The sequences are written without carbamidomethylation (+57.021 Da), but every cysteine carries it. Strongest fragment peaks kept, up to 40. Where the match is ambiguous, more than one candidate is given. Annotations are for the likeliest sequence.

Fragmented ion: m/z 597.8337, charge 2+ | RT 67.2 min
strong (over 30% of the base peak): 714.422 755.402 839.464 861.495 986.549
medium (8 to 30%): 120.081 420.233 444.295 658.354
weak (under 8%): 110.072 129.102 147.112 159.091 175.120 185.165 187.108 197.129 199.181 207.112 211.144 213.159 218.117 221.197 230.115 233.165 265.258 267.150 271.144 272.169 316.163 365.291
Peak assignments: 120.081 -> F immonium, 175.120 -> y1, 185.165 -> int. VL-CO, 187.108 -> b2, 213.159 -> int. VL, 316.163 -> b3-H2O, 444.295 -> y4, 714.422 -> y7, 861.495 -> y8
Assignment: VSFFGNVLVGR - 98%
PTMs: none; Elemental formula: C56H87N15O14; Precursor error: -2.4 ppm; Cleavages seen: 5 of 10; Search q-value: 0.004; Protein: NADPH:adrenodoxin oxidoreductase, mitochondrial (CHLRE_13g562550v5, A0A2K3CZ17)

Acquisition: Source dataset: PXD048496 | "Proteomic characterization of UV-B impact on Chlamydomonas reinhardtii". This one is from Chlamydomonas reinhardtii. Recorded for this sample: material: cells, membrane-enriched pellet; treatment: control (UV-B blocked); time: 16 h; medium: High Salt Medium. Protein digestion was performed with trypsin. The instrument was Q Exactive HF.